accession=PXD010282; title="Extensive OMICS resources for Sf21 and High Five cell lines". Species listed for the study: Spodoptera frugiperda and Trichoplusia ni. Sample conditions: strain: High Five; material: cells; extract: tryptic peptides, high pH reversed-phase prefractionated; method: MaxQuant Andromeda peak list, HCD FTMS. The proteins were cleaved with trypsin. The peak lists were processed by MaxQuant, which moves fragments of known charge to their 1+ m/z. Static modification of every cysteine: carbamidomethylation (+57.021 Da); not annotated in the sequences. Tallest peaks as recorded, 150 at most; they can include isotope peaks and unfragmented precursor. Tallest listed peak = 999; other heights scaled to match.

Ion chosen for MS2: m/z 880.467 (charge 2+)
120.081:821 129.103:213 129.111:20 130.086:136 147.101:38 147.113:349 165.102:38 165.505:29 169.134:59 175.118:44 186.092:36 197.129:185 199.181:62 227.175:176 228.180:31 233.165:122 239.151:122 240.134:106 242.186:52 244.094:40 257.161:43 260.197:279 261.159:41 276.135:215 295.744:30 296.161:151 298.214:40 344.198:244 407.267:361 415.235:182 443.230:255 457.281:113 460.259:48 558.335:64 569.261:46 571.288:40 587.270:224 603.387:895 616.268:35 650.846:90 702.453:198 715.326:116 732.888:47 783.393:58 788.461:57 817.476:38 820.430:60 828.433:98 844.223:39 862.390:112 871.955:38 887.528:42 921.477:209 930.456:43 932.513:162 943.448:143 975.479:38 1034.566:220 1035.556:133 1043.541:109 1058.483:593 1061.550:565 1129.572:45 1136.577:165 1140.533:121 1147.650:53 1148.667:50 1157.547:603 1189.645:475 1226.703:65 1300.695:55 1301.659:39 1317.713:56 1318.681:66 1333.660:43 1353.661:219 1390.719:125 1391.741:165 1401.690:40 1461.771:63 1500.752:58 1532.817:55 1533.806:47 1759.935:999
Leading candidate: (-17.03)-QALFQKEDDVPVFLK
How sure: 99%
Theoretical neutral mass: 1758.9192 Da
Explained intensity: 74%
Cleavages seen: 11 of 14
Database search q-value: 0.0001
Peak annotations: 1759.935 -> parent+, 603.387 -> y(5)+, 120.081 -> Imm-F, 1157.547 -> b(10)+, 1058.483 -> b(9)+, 1061.550 -> y(9)+, 1189.645 -> y(10)+, 407.267 -> y(3)+, 147.113 -> y(1)+, 260.197 -> y(2)+, 443.230 -> b(4)+, 344.198 -> int. PVF, 1353.661 -> b(12)+, 276.135 -> int. FQ, 129.103 -> y(1)-H2O+, 702.453 -> y(6)+, 197.129 -> int. VP, 415.235 -> a(4)+, 932.513 -> y(8)+, 296.161 -> b(3)+, 943.448 -> b(8)+, 130.086 -> y(1)-NH3+, 233.165 -> int. LF-CO, 1140.533 -> b(10)-NH3+, 457.281 -> int. PVFL, 1043.541 -> y(9)-H2O+, 828.433 -> b(7)+, 650.846 -> y(11)-NH3++, 169.134 -> int. VP-CO, 1500.752 -> b(13)+, 1317.713 -> y(11)+, 1300.695 -> y(11)-NH3+, 242.186 -> y(2)-H2O+, 460.259 -> int. ALFQ, 732.888 -> y(12)++, 257.161 -> int. QK, 261.159 -> int. LF, 571.288 -> b(5)+, 817.476 -> y(7)+, 871.955 -> parent-NH3++